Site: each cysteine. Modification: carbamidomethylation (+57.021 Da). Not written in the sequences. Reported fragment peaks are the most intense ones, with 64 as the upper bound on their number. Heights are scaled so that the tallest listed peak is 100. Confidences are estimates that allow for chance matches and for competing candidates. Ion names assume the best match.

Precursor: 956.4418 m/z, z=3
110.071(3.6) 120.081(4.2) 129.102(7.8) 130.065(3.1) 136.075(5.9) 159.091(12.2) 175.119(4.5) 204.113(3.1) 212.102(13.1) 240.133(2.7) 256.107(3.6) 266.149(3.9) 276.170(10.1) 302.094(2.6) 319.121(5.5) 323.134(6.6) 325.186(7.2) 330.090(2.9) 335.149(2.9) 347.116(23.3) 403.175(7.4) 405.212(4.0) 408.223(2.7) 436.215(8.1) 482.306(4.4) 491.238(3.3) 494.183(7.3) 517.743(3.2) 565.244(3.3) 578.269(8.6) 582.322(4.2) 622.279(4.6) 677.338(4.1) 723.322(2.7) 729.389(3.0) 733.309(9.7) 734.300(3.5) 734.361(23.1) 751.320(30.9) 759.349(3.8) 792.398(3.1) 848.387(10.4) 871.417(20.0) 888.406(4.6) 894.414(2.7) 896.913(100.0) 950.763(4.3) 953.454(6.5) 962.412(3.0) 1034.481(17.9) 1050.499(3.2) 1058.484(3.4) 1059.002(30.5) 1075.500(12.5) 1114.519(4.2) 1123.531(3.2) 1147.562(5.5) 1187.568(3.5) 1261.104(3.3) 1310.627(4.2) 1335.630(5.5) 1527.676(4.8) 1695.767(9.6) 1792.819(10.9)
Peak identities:
175.12 → y1 +R
335.15 → y2 +C
491.24 → y4 +GV
578.27 → y5 +S
677.34 → y6 +V
734.36 → y7 +G
871.42 → y8 +H
436.22 → y8++
1034.48 → y9 +Y
517.74 → y9++
1147.56 → y10 +I
1310.63 → y11 +Y
1527.68 → y13 +GC
1695.77 → y15 +PA
1792.82 → y16 +P
896.91 → y16++
953.45 → y17++ +L
1059.00 → y19++ +PN
1123.53 → y20++ +E
1187.57 → y21++ +K
1261.10 → y22++ +F
894.41 → y23+++ +C
347.12 → b2 +WC
494.18 → b3 +F
622.28 → b4 +K
751.32 → b5 +E
962.41 → b7 +PN
1075.50 → b8 +L
888.41 → y16-NH3++
1050.50 → y19-NH3++
1114.52 → y20-H2O++
733.31 → b5-H2O
734.30 → b5-NH3
319.12 → a2
723.32 → a5
950.76 → prec-NH3+++
212.10 → int PN
266.15 → int PPA
276.17 → int FK
325.19 → int PNL
405.21 → int FKE
565.24 → int CFKE
110.07 → Imm-H
120.08 → Imm-F
136.08 → Imm-Y
159.09 → Imm-W
Peptide: WCFKEPNLPPAGCYIYHGVSGVCR
P(correct): 0.99
Modified residues: only the fixed ones
Intensity explained: 85%
Backbone bonds with an ion: 19 of 23
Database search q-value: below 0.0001

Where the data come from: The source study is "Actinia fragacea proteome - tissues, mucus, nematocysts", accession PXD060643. The sample analysed here came from Actinia fragacea. Conditions of this sample: material: nematocysts; extract: SDT buffer protein extract, trypsin digest. Peptides were generated by digestion with trypsin. Acquisition instrument: Q Exactive HF.